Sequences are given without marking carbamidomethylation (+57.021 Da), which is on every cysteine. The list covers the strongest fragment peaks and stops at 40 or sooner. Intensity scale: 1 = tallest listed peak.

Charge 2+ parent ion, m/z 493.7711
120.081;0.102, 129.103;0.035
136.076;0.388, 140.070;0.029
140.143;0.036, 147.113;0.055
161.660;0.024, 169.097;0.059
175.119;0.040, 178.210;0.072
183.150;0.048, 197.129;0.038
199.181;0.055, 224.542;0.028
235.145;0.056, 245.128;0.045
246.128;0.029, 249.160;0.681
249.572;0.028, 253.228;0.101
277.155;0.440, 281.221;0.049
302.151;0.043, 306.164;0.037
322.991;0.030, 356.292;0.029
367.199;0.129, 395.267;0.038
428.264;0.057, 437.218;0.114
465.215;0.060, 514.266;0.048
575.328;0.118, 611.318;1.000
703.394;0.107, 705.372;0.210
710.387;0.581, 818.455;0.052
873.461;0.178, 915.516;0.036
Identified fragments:
147.113,y1 +K
367.199,y3 +GY
514.266,y4 +F
611.318,y5 +P
306.164,y5 2+
710.387,y6 +V
277.155,b2 +LY
129.103,y1-H2O
249.160,a2
197.129,internal VP
245.128,internal PF
302.151,internal PFG
465.215,internal PFGY
120.081,imm F
136.076,imm Y
Peptide candidates:
* LYVPFGYK, near certain, 99%
Mods: none; Formula: C51H71N9O11; Monoisotopic mass: 985.5273 Da; Precursor error: +0.3 ppm; Intensity explained: 69%; Stretches of unproven order: L1-Y2, G6-Y7

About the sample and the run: Species listed for the study: Spodoptera frugiperda and Trichoplusia ni. Sample conditions: strain: High Five; material: cells; extract: tryptic peptides, high pH reversed-phase prefractionated; method: MaxQuant Andromeda peak list, HCD FTMS. Enzymatic digestion was performed using trypsin. The software merged each recognised isotope cluster into one peak at charge 1.